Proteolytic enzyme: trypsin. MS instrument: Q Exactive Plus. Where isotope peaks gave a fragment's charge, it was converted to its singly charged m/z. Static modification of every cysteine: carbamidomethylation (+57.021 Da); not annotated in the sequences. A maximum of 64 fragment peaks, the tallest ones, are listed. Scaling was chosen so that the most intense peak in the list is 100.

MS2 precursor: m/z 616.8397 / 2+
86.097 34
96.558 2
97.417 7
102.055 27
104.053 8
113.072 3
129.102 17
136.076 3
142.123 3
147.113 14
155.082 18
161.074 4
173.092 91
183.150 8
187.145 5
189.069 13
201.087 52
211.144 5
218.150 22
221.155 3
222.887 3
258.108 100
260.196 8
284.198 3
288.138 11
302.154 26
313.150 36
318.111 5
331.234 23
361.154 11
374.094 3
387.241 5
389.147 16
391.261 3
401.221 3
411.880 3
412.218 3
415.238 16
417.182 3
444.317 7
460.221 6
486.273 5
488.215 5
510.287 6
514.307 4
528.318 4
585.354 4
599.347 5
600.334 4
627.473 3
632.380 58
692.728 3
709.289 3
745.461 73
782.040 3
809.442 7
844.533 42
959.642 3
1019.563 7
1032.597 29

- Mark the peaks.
  86.10 L/I immonium, 102.06 E immonium, 104.05 M immonium, 129.10 y1-H2O, 147.11 y1, 161.07 int. GM-CO, 173.09 a2, 189.07 int. GM, 201.09 b2, 218.15 y2, 258.11 b3, 288.14 int. GMV, 302.15 int. IGM, 318.11 int. EGM, 331.23 y3, 361.15 a4, 389.15 b4, 401.22 int. GMVI, 415.24 int. IGML, 417.18 int. EGMV, 444.32 y4, 460.22 a5, 488.22 b5, 632.38 y6, 745.46 y7, 844.53 y8, 1032.60 y10

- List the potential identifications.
  - AEGMVIGMLIAK | very strong

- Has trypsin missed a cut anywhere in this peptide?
  None present.